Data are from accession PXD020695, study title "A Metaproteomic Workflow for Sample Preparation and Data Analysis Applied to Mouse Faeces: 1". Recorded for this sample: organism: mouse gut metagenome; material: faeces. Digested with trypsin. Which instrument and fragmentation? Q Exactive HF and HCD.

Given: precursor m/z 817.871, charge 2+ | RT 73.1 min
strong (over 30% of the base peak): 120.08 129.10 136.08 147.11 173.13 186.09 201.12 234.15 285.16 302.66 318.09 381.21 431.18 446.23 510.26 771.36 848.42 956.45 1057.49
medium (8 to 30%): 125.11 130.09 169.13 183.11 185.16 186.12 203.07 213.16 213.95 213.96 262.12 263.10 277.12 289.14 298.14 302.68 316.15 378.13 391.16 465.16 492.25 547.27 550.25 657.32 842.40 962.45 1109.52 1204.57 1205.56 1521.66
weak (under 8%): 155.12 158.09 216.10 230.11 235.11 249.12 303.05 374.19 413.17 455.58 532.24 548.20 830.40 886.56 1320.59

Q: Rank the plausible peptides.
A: LSDDFTNANFEFSK
Estimated probability: 99%

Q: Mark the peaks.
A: {"Imm-F": 120.08, "y1-18": 129.10, "y1-17": 130.09, "y1": 147.11, "int NA-28": 158.09, "a2": 173.13, "b2-18": 183.11, "int NA": 186.09, "b2": 201.12, "int SD": 203.07, "int TN": 216.10, "y2": 234.15, "int FS": 235.11, "int FT": 249.12, "int NF": 262.12, "int DF": 263.10, "int FE": 277.12, "b3-18": 298.14, "b3": 316.15, "int SDD": 318.09, "int DDF": 378.13, "y3": 381.21, "int NFE": 391.16, "b4-18": 413.17, "b4": 431.18, "int SDDF": 465.16, "y4-18": 492.25, "y4": 510.26, "y5": 657.32, "y6": 771.36, "y7": 842.40, "y8": 956.45, "y9": 1057.49, "y10": 1204.57, "y13": 1521.66}

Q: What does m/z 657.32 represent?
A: m/z 657.32 represents y5, namely the last 5 residues (FEFSK), charge 1+.

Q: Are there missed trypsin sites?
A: Missed sites: 0.